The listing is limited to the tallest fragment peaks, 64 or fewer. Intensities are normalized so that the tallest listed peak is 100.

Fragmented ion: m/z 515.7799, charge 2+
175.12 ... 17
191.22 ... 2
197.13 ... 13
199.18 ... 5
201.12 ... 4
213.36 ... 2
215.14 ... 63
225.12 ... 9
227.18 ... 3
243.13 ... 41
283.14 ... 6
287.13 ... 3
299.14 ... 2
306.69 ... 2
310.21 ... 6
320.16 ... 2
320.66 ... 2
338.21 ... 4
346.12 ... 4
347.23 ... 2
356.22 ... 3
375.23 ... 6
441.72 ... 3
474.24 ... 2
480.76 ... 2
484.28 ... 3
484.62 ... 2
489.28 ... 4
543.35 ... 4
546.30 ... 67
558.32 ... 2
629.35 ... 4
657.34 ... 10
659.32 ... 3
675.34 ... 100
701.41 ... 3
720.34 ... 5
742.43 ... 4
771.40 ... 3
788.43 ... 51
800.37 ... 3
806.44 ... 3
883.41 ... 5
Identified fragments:
m/z 175.12: y1 +R
m/z 375.23: y3 +SI
m/z 489.28: y4 +N
m/z 546.30: y5 +G
m/z 675.34: y6 +E
m/z 788.43: y7 +I
m/z 243.13: b2 +EL
m/z 356.22: b3 +I
m/z 657.34: y6-18
m/z 771.40: y7-17
m/z 225.12: b2-18
m/z 338.21: b3-18
m/z 215.14: a2
m/z 199.18: LI-28 internal
m/z 201.12: SI internal
m/z 227.18: LI internal
Candidates: {"ELIEGNSIR": "99%"}
Mods: none | Chemical formula: C43H75N13O16 | Explained intensity: 81% | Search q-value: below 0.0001 | Protein's organism: Aquifex aeolicus | Neutral mass: 1029.545 Da

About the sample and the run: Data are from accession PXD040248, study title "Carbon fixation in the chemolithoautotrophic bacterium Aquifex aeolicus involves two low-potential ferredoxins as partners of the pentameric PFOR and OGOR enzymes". The sample under study is from Aquifex aeolicus. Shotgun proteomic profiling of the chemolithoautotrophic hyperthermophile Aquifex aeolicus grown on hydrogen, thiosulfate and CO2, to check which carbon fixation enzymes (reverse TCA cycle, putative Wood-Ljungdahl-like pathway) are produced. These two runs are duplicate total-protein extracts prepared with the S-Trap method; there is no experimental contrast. Conditions of this sample: strain: VF5; material: cells; medium: SME mineral medium with H2/CO2 and thiosulfate; time: late exponential phase; extract: soluble fraction. Digestion: trypsin. Note that the data were acquired on Q Exactive with HCD fragmentation.